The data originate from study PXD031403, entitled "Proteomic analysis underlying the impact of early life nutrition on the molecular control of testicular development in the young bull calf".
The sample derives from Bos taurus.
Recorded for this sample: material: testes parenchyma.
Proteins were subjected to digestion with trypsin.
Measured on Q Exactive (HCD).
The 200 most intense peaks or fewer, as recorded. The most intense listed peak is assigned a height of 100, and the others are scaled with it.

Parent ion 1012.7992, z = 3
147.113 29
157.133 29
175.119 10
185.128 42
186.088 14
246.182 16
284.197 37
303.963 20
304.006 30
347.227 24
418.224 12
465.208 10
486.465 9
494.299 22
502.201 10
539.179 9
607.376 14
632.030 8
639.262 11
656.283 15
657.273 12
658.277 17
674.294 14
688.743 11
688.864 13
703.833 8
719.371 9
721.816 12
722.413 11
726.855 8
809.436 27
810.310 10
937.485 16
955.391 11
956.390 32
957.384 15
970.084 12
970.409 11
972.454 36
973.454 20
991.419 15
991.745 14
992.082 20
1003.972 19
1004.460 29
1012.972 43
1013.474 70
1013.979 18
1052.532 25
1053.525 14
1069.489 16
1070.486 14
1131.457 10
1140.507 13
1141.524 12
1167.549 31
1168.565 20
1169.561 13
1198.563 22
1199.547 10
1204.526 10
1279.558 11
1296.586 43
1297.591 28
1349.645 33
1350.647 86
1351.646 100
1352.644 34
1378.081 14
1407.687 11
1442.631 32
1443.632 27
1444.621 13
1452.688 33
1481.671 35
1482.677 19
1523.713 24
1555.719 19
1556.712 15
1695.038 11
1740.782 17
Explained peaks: 147.113 y1; 157.133 a2; 185.128 b2; 186.088 int. GQ; 284.197 b3; 347.227 y3; 494.299 y4; 607.376 y5; 703.833 y12-H2O++; 721.816 b12++; 722.413 y6; 809.436 y7; 937.485 y8; 972.454 b8; 973.454 b8 M+1; 1052.532 y9; 1167.549 y10; 1198.563 b10; 1279.558 y11-NH3; 1296.586 y11; 1297.591 y11 M+1; 1442.631 b12; 1443.632 b12 M+1; 1481.671 y13; 1482.677 y13 M+1; 1555.719 b13; 1556.712 b13 M+1; 1740.782 b15
First choice: ALVLDC[+57.0215]HYPEDEIGQEDDQSDIFSIK
Probability: 0.99
Mods: carbamidomethylation on C6
Elemental formula: C131H198N32O49S
Monoisotopic mass: 3035.3706 Da
Precursor mass error: +1.7 ppm
Intensity explained: 39%
Neutral mass: 3035.376 Da